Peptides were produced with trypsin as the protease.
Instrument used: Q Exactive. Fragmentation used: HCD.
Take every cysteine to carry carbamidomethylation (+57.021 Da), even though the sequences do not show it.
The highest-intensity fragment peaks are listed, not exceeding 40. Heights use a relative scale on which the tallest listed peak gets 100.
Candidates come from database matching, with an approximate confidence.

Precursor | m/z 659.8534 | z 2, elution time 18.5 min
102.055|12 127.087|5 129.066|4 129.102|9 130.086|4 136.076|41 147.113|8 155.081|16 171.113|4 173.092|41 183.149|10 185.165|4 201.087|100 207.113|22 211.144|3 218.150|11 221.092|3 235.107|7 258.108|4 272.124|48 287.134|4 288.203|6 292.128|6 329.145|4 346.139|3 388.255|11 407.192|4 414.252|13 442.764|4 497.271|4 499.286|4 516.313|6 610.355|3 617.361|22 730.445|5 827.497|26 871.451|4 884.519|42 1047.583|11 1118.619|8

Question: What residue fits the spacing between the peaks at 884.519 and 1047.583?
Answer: Taking the difference yields 163.064, in agreement with tyrosine (Y), residue mass 163.063.

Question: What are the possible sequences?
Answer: AEAYGPITQGLAK
Est. probability: 0.99
Also possible: -

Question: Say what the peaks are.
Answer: 102.06 -> E immonium | 127.09 -> int(GP-CO) | 129.10 -> y1-H2O | 130.09 -> y1-NH3 | 136.08 -> Y immonium | 147.11 -> y1 | 155.08 -> int(GP) | 171.11 -> int(GL) | 173.09 -> a2 | 183.15 -> int(PI-CO) | 201.09 -> b2 | 207.11 -> int(AY-CO) | 211.14 -> int(PI) | 218.15 -> y2 | 221.09 -> int(YG) | 235.11 -> int(AY) | 272.12 -> b3 | 287.13 -> int(TQG) | 292.13 -> int(AYG) | 388.26 -> y4 | 414.25 -> y8^2 | 442.76 -> y9^2 | 497.27 -> int(PITQG) | 499.29 -> y5-NH3 | 516.31 -> y5 | 610.36 -> int(PITQGL) | 617.36 -> y6 | 730.45 -> y7 | 827.50 -> y8 | 884.52 -> y9 | 1047.58 -> y10 | 1118.62 -> y11

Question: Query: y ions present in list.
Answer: y1, y2, y4, y5, y6, y7, y8, y9, y10 and y11.

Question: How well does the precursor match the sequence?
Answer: The deviation from the calculated m/z of 659.8537 is -0.5 ppm.

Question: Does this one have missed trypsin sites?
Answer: None were missed.

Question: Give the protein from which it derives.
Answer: Phosphate acetyltransferase (pta, L7VJK4, Thermoclostridium stercorarium), residues 291 to 303.